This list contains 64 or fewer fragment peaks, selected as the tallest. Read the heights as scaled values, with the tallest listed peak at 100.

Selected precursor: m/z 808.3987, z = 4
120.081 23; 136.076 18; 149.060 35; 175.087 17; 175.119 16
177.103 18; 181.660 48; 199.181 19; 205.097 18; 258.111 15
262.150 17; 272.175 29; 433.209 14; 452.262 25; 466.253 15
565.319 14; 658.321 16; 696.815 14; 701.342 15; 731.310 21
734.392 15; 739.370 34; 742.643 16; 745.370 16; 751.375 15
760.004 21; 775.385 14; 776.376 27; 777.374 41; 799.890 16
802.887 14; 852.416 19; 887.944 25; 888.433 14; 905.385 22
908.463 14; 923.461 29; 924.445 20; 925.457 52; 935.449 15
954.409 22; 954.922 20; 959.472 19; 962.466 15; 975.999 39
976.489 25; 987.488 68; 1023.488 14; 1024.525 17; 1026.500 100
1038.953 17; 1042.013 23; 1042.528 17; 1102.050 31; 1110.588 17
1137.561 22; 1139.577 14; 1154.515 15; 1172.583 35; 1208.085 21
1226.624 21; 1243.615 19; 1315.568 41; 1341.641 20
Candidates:
1. ILQETC[+57.0215]AAAADIGAAAVIVHGGHVADDNDIDK [strong]
Chemical formula: C136H220N40O49S
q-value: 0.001
Protein: Probable endonuclease 4 (end, P9WQ13)
Measured neutral mass: 3229.566 Da
Stretches of unproven order: I1-Q3, E4-C6, A9-I12, G13-A14, I18-V19, H20-V24, A25-K32
Peaks accounted for: 987.488 -> y20++; 1172.583 -> y24++; 923.461 -> y18++; 887.944 -> y17++; 905.385 -> y8; 1208.085 -> y25++; 199.181 -> a2; 852.416 -> y16++; 1243.615 -> y26++; 959.472 -> y29+++; 258.111 -> internal-AAD; 802.887 -> y15++; 696.815 -> y13++
Apparently also in the isolation window: GFADSLTWSQVYSR, charge 2, m/z 808.89; its peaks: 175.119 -> y1; 205.097 -> b2; 262.150 -> y2; 739.370 -> y6; 925.457 -> y7; 1026.500 -> y8; 1226.624 -> y10; 1341.641 -> y11

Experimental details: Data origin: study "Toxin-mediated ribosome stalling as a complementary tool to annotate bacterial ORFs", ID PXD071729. The specimen is from Mycobacterium tuberculosis H37Rv. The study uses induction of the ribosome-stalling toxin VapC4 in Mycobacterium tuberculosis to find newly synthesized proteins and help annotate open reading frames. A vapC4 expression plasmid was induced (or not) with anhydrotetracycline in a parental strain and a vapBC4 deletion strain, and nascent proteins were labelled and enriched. Digested with trypsin. Analysis was carried out on Orbitrap Eclipse.